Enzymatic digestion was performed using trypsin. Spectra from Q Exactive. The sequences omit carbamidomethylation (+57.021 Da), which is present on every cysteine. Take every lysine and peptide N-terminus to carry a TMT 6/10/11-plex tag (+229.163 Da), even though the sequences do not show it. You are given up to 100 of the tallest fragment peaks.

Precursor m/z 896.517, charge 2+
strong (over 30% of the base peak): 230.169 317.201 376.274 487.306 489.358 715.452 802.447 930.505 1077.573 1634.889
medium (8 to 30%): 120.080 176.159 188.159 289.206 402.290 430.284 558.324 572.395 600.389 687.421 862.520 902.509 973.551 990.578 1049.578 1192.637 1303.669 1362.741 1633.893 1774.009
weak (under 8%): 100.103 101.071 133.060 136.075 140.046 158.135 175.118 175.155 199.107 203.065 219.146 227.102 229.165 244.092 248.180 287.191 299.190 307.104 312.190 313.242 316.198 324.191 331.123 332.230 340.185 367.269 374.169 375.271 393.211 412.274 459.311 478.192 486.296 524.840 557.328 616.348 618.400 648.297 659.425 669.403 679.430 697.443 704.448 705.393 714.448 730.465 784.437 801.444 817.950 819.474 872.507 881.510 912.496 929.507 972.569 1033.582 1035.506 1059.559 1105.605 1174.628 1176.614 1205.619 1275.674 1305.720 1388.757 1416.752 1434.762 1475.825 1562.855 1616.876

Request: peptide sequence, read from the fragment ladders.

Precursor m/z 896.517 at 2+ works out to 1791.019 Da neutral mass.

y series, C-terminal residue first, counted from water plus a proton (19.018):
y1 376.274: +357.256 = K(+229.16)
y2 489.358: +113.084 = L/I
y3 618.400: +129.042 = E
y4 715.452: +97.052 = P
y5 862.520: +147.068 = F
y6 990.578: +128.058 = Q
y7 1105.605: +115.027 = D
y8 1192.637: +87.032 = S
y9 1305.720: +113.083 = L/I
y10 1362.741: +57.021 = G
y11 1475.825: +113.084 = L/I
From the final y ion to the full peptide (MH+): 316.20 = S with the terminal +229.16

The b ions, taken from the N-terminus, build up from a proton (1.007):
b1 317.201: +316.194 = S with the terminal +229.16
b2 430.284: +113.083 = L/I
b3 487.306: +57.022 = G
b4 600.389: +113.083 = L/I
b5 687.421: +87.032 = S
b6 802.447: +115.026 = D
b7 930.505: +128.058 = Q
b8 1077.573: +147.068 = F
b9 1174.628: +97.055 = P
b10 1303.669: +129.041 = E
b11 1416.752: +113.083 = L/I
Going from the last b ion to the whole peptide (MH+ minus water): 357.26 = K(+229.16)

Answer: the peptide is SLGLSDQFPEIK, with calculated mass 1791.018 Da. Note that the steps do not separate L from I.

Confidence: 0.99
Fragment matches: 715.45 y4, 230.17 cleaved tag, 802.45 b6, 376.27 y1, 930.51 b7, 317.20 b1, 489.36 y2, 1077.57 b8, 487.31 b3, 600.39 b4, 430.28 b2, 862.52 y5, 990.58 y6, 1049.58 a8, 1192.64 y8, 1303.67 b10, 402.29 a2, 687.42 b5, 973.55 y6-NH3, 572.40 a4, 289.21 a1, 1362.74 y10, 902.51 a7, 120.08 imm. F, 227.10 int(PE), 1105.61 y7, 1416.75 b11, 1475.83 y11, 618.40 y3, 784.44 b6-H2O, 972.57 y6-H2O, 1305.72 y9, 331.12 int(SDQ), 1275.67 a10, 412.27 b2-H2O, 659.43 a5, 1059.56 b8-H2O, 340.19 int(PEI), 1174.63 b9, 101.07 imm. Q, 1388.76 a11, 697.44 y4-H2O, 244.09 int(DQ), 199.11 int(PE-CO), 912.50 b7-H2O, 374.17 int(FPE), 459.31 a3, 478.19 int(SDQF), 203.07 int(SD)